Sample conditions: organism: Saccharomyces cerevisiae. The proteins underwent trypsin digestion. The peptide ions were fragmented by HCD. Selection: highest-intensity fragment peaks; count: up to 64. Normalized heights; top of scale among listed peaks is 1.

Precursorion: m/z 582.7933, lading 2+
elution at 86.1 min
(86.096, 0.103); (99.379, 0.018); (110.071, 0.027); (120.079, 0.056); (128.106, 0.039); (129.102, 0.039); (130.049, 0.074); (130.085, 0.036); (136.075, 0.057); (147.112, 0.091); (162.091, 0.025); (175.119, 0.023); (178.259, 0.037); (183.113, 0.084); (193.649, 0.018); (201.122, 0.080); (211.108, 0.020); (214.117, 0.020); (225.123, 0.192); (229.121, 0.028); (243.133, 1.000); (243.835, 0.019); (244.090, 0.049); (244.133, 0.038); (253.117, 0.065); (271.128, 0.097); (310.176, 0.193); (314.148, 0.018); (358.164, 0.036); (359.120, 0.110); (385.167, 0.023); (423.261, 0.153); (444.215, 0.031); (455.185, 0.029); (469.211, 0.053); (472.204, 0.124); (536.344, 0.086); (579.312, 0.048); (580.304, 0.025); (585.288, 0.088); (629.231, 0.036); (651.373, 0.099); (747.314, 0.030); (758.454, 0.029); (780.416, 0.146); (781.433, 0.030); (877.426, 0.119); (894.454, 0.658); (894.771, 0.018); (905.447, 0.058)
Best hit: (ac)-DINEDILYK
Estimated confidence: leaning, 75%
Not ruled out: none found
Matched peaks:
(86.096, 0.103) <imm. L/I>; (99.379, 0.018) <?>; (110.071, 0.027) <?>; (120.079, 0.056) <?>; (128.106, 0.039) <?>; (129.102, 0.039) <y1-H2O>; (130.049, 0.074) <a1>; (130.085, 0.036) <y1-NH3>; (136.075, 0.057) <imm. Y>; (147.112, 0.091) <y1>; (162.091, 0.025) <?>; (175.119, 0.023) <?>; (178.259, 0.037) <?>; (183.113, 0.084) <?>; (193.649, 0.018) <?>; (201.122, 0.080) <?>; (211.108, 0.020) <?>; (214.117, 0.020) <?>; (225.123, 0.192) <?>; (229.121, 0.028) <?>; (243.133, 1.000) <a2>; (243.835, 0.019) <?>; (244.090, 0.049) <internal NE>; (244.133, 0.038) <?>; (253.117, 0.065) <b2-H2O>; (271.128, 0.097) <b2>; (310.176, 0.193) <y2>; (314.148, 0.018) <?>; (358.164, 0.036) <?>; (359.120, 0.110) <internal NED>; (385.167, 0.023) <b3>; (423.261, 0.153) <y3>; (444.215, 0.031) <?>; (455.185, 0.029) <?>; (469.211, 0.053) <?>; (472.204, 0.124) <internal INED>; (536.344, 0.086) <y4>; (579.312, 0.048) <?>; (580.304, 0.025) <?>; (585.288, 0.088) <?>; (629.231, 0.036) <b5>; (651.373, 0.099) <y5>; (747.314, 0.030) <?>; (758.454, 0.029) <?>; (780.416, 0.146) <y6>; (781.433, 0.030) <?>; (877.426, 0.119) <y7-NH3>; (894.454, 0.658) <y7>; (894.771, 0.018) <?>; (905.447, 0.058) <?>